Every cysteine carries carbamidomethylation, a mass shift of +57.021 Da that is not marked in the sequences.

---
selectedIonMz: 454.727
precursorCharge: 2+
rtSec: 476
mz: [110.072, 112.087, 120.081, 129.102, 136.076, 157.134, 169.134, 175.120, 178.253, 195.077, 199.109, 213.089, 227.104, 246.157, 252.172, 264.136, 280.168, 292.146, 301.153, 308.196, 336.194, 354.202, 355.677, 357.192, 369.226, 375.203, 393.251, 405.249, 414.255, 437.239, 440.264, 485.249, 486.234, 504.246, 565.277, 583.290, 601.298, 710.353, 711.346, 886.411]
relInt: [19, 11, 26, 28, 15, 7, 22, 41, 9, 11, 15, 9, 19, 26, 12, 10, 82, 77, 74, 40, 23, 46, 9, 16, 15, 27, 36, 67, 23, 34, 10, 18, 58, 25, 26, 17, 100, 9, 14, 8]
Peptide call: QLEYEAR - about even or KEFEEAR - less likely
Neutral mass: 907.439 Da
Marked peaks for the leading candidate:
mz,ion
175.120,y1
246.157,y2
375.203,y3
357.192,y3-H2O
112.087,Imm-R-NH3
136.076,Imm-Y

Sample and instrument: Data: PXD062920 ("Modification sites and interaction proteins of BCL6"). Sample origin: Homo sapiens. The sample: material: BCL6 immunocomplex gel band; extract: BCL6 immunoprecipitation, in-gel trypsin digest; treatment: bait: BCL6. enzyme=trypsin. The measurements used Orbitrap Fusion Lumos as the mass spectrometer and HCD for fragmentation.